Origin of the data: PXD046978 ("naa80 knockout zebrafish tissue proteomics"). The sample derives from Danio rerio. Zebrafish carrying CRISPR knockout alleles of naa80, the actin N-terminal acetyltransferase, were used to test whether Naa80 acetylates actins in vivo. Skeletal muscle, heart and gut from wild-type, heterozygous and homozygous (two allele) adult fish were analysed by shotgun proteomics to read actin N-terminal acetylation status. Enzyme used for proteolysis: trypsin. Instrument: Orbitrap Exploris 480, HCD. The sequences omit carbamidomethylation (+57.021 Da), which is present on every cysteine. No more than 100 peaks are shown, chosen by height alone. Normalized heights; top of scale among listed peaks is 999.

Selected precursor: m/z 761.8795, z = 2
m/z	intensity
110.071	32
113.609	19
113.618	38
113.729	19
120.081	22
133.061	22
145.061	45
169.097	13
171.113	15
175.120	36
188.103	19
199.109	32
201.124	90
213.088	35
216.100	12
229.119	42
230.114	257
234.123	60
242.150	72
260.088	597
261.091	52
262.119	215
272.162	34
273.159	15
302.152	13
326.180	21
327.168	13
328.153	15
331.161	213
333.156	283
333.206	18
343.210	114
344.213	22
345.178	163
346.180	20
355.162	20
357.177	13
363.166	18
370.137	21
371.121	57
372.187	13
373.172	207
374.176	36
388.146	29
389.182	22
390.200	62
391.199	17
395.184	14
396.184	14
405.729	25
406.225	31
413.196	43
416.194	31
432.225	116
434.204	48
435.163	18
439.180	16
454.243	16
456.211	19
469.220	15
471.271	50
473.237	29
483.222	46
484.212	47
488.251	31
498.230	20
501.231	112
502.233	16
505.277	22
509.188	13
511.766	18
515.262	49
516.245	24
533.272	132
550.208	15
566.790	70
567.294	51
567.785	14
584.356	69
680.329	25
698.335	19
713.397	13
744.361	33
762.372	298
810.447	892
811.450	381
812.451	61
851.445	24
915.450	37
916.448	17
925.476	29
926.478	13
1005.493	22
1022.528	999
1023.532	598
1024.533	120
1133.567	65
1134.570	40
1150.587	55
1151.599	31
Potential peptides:
  SGDLQPDPELQPAR - 0.99
Mods: none
Molecular formula: C64H103N19O24
Precursor mass error: +1.4 ppm
Intensity explained: 66%
Bond coverage: 11 of 13
Observed mass: 1521.744 Da
Interpreted peaks:
- 145.061: b2
- 169.097: internal PA
- 175.120: y1
- 201.124: internal DL-CO
- 213.088: internal PD
- 229.119: internal DL
- 242.150: internal LQ
- 260.088: b3
- 261.091: b3 isotope
- 326.180: y3-NH3
- 343.210: y3
- 344.213: y3 isotope
- 345.178: a4
- 346.180: a4 isotope
- 355.162: b4-H2O
- 357.177: internal DLQ
- 373.172: b4
- 374.176: b4 isotope
- 405.729: y7^2+
- 439.180: internal PDPE
- 454.243: y4-NH3
- 471.271: y4
- 473.237: a5
- 483.222: b5-H2O
- 501.231: b5
- 502.233: b5 isotope
- 511.766: y9^2+
- 566.790: y10-H2O^2+
- 567.294: y10-H2O^2+ isotope
- 584.356: y5
- 680.329: internal PDPELQ
- 713.397: y6
- 810.447: y7
- 811.450: y7 isotope
- 812.451: y7 2nd isotope
- 925.476: y8
- 926.478: y8 isotope
- 1005.493: y9-NH3
- 1022.528: y9
- 1023.532: y9 isotope
- 1024.533: y9 2nd isotope
- 1133.567: y10-NH3
- 1134.570: y10-NH3 isotope
- 1150.587: y10
- 1151.599: y10 isotope